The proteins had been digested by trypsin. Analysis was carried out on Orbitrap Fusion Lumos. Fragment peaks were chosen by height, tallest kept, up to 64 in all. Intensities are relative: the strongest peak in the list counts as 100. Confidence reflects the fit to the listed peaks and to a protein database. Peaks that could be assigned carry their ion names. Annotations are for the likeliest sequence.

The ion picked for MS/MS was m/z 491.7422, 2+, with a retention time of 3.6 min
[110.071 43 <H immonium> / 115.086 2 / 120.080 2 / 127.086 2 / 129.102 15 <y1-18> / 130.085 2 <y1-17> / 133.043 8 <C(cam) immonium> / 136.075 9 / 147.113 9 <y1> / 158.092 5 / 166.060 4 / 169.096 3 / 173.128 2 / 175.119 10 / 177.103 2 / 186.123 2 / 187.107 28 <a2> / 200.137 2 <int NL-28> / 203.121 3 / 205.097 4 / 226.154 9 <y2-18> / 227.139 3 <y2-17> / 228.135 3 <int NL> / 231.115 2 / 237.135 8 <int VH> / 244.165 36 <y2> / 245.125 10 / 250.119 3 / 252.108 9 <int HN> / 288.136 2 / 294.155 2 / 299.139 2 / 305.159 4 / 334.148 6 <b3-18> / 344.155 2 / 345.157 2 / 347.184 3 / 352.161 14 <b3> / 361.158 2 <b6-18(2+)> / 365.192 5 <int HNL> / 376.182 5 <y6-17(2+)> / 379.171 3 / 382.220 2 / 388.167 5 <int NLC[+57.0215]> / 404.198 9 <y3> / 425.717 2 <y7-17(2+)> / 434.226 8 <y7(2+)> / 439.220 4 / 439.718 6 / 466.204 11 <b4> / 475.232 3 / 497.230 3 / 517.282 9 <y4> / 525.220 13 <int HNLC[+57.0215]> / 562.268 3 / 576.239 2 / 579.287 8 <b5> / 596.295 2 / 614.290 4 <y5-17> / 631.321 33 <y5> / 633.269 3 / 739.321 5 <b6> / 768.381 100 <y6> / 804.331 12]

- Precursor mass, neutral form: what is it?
  M = (m/z − 1.00728) × 2 = 981.470 Da.

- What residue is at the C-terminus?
  Lysine (K).

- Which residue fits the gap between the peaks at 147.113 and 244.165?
  Gap 97.052: proline (P), residue mass 97.053.

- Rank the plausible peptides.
  DVHNLC[+57.0215]PK
Conf.: 0.99

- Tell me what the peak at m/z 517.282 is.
  m/z 517.282 is assigned as y4, that is, the last 4 residues (LCPK), charge 1+.

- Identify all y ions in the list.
  y1, y2, y3, y4, y5, y6 and y7.